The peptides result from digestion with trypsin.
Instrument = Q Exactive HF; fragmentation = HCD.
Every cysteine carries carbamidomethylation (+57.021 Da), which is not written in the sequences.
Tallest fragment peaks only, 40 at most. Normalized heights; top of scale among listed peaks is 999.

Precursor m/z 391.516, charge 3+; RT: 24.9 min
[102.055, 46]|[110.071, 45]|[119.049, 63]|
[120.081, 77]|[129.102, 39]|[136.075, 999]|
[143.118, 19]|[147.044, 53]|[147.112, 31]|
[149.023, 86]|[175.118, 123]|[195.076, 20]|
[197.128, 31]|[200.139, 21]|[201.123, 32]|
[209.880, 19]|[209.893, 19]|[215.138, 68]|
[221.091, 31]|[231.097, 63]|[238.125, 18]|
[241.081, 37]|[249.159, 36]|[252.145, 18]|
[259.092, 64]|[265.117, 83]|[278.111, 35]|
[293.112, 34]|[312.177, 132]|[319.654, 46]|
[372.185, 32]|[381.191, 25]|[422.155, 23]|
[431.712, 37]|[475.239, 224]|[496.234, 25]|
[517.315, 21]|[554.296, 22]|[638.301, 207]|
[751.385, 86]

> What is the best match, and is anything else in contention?
YEELYYHR
Conf.: very strong

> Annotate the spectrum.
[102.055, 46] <Imm-E>|[110.071, 45] <Imm-H>|[119.049, 63] <unknown>|
[120.081, 77] <unknown>|[129.102, 39] <unknown>|[136.075, 999] <Imm-Y>|
[143.118, 19] <unknown>|[147.044, 53] <unknown>|[147.112, 31] <unknown>|
[149.023, 86] <unknown>|[175.118, 123] <y1>|[195.076, 20] <unknown>|
[197.128, 31] <unknown>|[200.139, 21] <unknown>|[201.123, 32] <unknown>|
[209.880, 19] <unknown>|[209.893, 19] <unknown>|[215.138, 68] <unknown>|
[221.091, 31] <unknown>|[231.097, 63] <internal EE-CO>|[238.125, 18] <y3++>|
[241.081, 37] <internal EE-H2O>|[249.159, 36] <unknown>|[252.145, 18] <unknown>|
[259.092, 64] <internal EE>|[265.117, 83] <a2>|[278.111, 35] <unknown>|
[293.112, 34] <b2>|[312.177, 132] <y2>|[319.654, 46] <y4++>|
[372.185, 32] <unknown>|[381.191, 25] <unknown>|[422.155, 23] <b3>|
[431.712, 37] <y6-H2O++>|[475.239, 224] <y3>|[496.234, 25] <y7-H2O++>|
[517.315, 21] <unknown>|[554.296, 22] <unknown>|[638.301, 207] <y4>|
[751.385, 86] <y5>

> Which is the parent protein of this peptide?
DELTA-actitoxin-Afr1a (B9W5G6), residues 133 to 140 (other genes whose proteins hold it: 1).

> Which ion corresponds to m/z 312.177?
m/z 312.177 is due to y2, that is, the last 2 residues (HR), charge 1+.

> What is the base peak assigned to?
The ion Imm-Y accounts for m/z 136.075: the immonium ion of tyrosine.

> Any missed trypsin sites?
None were missed.